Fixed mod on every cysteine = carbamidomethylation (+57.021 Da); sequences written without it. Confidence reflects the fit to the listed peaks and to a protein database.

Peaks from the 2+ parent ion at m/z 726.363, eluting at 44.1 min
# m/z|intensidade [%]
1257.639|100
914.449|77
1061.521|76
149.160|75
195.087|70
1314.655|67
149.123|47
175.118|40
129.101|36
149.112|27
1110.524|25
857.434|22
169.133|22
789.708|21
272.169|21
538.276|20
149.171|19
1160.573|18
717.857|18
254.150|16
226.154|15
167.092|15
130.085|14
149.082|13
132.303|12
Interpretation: HGPVFGPCSQLPR, probability 99%
Formula: C64H98N20O17S
Monoisotopic mass: 1450.7140 Da
Bond coverage: 8 of 12
From protein: Retinaldehyde-binding protein 1 (RLBP1, P12271)
Organism: Homo sapiens
Specificity: one end was not made by the enzyme
Order not fixed by the main ion series: P7-L11
Matched peaks:
167.092	a2
175.118	y1
195.087	b2
254.150	int. GPV
272.169	y2
538.276	b5
717.857	p-NH3++
857.434	y7
914.449	y8
1061.521	y9
1160.573	y10
1257.639	y11
1314.655	y12

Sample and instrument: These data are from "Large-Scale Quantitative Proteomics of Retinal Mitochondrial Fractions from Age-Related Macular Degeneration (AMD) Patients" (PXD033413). The material is from Homo sapiens. Sample conditions: material: retinal pigment epithelium, organelle-enriched fraction; clinical group: no AMD (Minnesota Grading System stage 1). The digest was prepared with trypsin. Tandem mass spectra were obtained on Orbitrap Fusion Lumos.